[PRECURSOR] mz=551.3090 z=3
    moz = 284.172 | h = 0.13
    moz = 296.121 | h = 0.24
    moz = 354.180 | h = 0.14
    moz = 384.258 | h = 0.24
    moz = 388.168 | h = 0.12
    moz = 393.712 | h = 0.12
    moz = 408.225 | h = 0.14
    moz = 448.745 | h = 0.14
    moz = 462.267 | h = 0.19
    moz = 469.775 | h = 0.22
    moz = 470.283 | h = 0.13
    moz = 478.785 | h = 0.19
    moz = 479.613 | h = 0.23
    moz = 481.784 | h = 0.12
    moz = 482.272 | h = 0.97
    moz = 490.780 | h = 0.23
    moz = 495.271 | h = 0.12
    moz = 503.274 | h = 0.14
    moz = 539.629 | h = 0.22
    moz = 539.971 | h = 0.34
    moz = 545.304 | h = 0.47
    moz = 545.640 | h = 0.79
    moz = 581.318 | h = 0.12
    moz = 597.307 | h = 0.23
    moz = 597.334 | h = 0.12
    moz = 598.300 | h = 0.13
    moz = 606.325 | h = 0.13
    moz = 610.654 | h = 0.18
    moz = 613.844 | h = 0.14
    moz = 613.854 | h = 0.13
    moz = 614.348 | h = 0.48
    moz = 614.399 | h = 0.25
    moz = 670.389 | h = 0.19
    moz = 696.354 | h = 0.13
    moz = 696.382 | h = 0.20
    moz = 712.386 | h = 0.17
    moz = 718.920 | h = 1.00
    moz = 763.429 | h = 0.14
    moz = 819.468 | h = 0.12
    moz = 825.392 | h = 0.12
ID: QSPIFVGKVVDPTHK
P(correct): 0.50
Alternatives: QSPLFVGKVVDPTHK 0.50
Observed mass: 1650.905 Da
What each peak is for the first candidate: y2 = 284.172, b3-17 = 296.121, internal-VGKV = 384.258, b4-18 = 408.225, y8(2+) = 462.267, b9-18(2+) = 469.775, b9(2+) = 478.785, y13(3+) = 479.613, y9-18(2+) = 481.784, y4 = 482.272, y9(2+) = 490.780, precursor-18(3+) = 545.304, precursor-17(3+) = 545.640, y5 = 597.307, y11(2+) = 613.844, y12(2+) = 670.389, y6 = 696.354, y13(2+) = 718.920

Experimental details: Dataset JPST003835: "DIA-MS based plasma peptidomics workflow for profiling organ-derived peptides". The biological material was derived from Mus musculus. Conditions of this sample: material: plasma; extract: endogenous peptide extract. The samples were not digested with a protease. Data were collected on timsTOF HT.